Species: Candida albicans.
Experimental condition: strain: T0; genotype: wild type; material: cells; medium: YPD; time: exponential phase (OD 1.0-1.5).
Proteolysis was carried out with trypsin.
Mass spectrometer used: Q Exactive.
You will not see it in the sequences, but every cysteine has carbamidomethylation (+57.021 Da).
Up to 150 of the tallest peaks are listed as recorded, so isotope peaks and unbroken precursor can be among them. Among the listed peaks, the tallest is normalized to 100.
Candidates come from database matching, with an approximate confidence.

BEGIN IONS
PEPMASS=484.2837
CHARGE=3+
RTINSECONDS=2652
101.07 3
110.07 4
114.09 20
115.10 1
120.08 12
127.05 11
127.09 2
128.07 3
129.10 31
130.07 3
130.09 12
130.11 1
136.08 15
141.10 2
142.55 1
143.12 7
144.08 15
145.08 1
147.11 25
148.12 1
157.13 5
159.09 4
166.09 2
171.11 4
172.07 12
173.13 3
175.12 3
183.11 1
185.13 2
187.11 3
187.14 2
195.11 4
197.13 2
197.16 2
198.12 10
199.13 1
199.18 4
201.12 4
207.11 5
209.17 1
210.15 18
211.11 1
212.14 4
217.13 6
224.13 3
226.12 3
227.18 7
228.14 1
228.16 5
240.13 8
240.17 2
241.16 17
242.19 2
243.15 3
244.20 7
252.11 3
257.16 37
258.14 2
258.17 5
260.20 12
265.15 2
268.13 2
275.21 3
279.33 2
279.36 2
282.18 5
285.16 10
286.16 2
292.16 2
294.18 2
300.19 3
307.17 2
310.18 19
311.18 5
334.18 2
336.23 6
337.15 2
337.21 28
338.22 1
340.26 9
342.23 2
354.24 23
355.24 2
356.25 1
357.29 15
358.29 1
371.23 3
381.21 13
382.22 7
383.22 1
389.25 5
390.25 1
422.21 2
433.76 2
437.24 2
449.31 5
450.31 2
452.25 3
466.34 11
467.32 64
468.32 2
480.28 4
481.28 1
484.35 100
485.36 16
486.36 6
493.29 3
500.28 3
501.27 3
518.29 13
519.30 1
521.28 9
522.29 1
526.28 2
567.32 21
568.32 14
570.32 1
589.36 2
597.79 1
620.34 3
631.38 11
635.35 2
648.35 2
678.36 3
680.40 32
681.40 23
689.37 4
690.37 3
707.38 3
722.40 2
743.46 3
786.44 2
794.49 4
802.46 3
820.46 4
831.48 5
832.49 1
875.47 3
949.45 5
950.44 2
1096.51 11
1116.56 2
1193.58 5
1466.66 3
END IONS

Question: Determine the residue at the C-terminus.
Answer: Lysine, symbol K.

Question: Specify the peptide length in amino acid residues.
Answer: It has 13 residues.

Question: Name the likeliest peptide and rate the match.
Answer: GLNHVVSLIENKK - 0.99

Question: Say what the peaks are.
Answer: 110.07 (immonium H), 129.10 (y1-H2O), 130.09 (y1-NH3), 130.11 (y1-H2O iso1), 143.12 (a2), 147.11 (y1), 148.12 (y1 iso1), 171.11 (b2), 257.16 (a3), 258.17 (a3 iso1), 268.13 (b3-NH3), 275.21 (y2), 282.18 (int(VSL-H2O)), 285.16 (b3), 286.16 (b3 iso1), 300.19 (int(VSL)), 389.25 (y3), 390.25 (y3 iso1), 422.21 (b4), 493.29 (a5), 500.28 (y4-H2O), 501.27 (y4-NH3), 518.29 (y4), 519.30 (y4 iso1), 521.28 (b5), 522.29 (b5 iso1), 620.34 (b6), 631.38 (y5), 689.37 (b7-H2O), 690.37 (b7-NH3), 707.38 (b7), 802.46 (b8-H2O), 820.46 (b8), 831.48 (y7), 832.49 (y7 iso1)

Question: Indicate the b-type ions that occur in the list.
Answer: b2, b3, b4, b5, b6, b7 and b8.

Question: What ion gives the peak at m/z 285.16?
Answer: m/z 285.16 represents b3, namely the first 3 residues (GLN), charge 1+.

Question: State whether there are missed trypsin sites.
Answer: 1, located after K12.